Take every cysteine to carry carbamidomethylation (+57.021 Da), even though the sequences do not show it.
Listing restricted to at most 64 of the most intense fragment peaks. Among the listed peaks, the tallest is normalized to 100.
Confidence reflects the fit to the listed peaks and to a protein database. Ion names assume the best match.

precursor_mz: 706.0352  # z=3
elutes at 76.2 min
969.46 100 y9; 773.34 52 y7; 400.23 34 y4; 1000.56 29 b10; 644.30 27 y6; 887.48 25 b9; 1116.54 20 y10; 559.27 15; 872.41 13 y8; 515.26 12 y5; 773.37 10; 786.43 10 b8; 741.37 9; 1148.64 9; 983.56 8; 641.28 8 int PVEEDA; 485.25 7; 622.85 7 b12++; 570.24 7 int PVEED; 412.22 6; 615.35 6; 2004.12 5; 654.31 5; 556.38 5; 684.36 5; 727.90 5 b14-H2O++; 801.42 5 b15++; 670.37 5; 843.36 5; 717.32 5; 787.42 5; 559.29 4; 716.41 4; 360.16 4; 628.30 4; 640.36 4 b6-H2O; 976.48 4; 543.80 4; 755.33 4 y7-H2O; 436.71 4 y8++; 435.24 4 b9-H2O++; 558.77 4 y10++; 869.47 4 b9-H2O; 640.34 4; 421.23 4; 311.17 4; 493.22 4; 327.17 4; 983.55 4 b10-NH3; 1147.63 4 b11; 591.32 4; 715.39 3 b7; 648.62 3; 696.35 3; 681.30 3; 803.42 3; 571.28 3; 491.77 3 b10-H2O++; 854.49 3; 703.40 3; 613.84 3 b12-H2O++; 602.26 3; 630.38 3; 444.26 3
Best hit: KISESLGATLFPVEEDAPGR
ID confidence: very strong, 99%
Formula: C93H150N24O32; Monoisotopic mass: 2115.0848 Da; Protein: V-type proton ATPase subunit a (vph1, O13742); Position in protein: 265-284; Measured neutral mass: 2115.084 Da; Residues the ladder does not order: K1-G7, A17-R20

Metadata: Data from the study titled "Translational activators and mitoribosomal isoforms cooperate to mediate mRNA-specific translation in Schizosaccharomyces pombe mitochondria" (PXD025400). The sample comes from Schizosaccharomyces pombe 927. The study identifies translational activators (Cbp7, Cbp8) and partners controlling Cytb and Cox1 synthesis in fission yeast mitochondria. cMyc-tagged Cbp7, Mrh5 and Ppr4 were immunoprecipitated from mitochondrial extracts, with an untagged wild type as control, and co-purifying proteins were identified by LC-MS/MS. Proteolytic enzyme: trypsin. Acquisition was done on timsTOF Pro.